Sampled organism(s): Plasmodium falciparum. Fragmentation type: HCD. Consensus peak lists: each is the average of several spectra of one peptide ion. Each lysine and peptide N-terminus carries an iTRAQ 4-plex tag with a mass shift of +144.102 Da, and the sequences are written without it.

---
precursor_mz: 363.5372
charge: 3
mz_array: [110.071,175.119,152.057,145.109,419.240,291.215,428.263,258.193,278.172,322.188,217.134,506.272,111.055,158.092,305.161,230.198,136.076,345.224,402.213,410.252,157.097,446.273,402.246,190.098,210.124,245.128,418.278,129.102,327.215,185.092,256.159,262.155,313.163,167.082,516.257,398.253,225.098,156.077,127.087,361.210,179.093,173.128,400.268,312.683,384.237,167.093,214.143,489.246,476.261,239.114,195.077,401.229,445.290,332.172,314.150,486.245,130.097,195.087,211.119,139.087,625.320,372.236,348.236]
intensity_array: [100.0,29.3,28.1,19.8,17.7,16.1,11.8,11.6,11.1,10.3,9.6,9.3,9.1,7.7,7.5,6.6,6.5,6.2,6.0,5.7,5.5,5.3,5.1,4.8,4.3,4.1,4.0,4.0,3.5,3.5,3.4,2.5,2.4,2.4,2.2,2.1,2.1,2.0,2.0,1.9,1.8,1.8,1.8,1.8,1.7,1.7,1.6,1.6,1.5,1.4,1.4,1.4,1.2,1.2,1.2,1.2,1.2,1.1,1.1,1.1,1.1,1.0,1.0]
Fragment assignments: 110.071 (imm H); 145.109 (cleaved tag); 157.097 (internal SP-28); 158.092 (y1-17); 167.082 (internal SP-18); 175.119 (y1); 185.092 (internal SP); 210.124 (y3^2); 211.119 (internal TH-28); 225.098 (internal HS); 230.198 (a1); 239.114 (internal TH); 245.128 (y4-17^2); 258.193 (b1); 305.161 (y2-17); 313.163 (y5-18^2); 322.188 (y2); 327.215 (b2-18); 345.224 (b2); 401.229 (y3-18); 402.213 (y3-17); 418.278 (a3); 419.240 (y3); 428.263 (b3-18); 446.273 (b3); 489.246 (y4-17); 506.272 (y4); 625.320 (y5-18)
Interpretation: LSTHSPFR, probability 0.99
Formula: C46[13C]3H77N14[15N]O13 | Theoretical neutral mass: 1087.5896 Da | Explained intensity: 67% | Backbone bonds with an ion: 7 of 7